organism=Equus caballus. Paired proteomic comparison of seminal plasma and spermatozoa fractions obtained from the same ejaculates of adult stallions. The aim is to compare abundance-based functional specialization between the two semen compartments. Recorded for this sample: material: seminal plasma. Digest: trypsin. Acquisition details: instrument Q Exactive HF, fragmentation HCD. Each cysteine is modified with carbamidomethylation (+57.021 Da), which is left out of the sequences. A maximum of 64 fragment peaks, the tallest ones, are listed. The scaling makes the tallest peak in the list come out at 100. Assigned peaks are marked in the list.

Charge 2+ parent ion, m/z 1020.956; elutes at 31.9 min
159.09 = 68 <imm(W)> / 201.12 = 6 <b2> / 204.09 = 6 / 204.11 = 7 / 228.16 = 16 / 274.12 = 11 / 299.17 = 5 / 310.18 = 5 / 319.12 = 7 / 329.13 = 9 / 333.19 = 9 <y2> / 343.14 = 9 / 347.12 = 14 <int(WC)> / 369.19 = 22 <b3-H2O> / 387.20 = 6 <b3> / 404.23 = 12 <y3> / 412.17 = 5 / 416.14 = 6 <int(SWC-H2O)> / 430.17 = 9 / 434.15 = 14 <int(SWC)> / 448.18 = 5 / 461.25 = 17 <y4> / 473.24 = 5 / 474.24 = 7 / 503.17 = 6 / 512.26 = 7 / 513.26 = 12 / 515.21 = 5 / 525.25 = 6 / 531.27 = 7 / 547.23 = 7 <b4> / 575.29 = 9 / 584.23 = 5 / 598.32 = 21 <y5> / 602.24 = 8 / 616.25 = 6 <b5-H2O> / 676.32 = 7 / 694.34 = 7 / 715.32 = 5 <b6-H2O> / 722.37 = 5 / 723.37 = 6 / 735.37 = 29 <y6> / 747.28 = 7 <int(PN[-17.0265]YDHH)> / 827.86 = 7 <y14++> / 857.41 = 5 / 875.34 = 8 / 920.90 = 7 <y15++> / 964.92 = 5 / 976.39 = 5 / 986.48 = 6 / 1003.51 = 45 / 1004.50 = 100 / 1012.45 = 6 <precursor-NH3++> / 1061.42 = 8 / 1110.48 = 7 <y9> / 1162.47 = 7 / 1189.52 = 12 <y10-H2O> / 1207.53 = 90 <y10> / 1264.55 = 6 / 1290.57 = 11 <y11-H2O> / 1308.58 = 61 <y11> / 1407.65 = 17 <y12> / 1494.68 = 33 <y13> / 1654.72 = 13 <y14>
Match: ISWCSVTPN[-17.0265]YDHHGAWK [moderate, 70%]; or other [very weak, 30%]
Observed mass: 2039.897 Da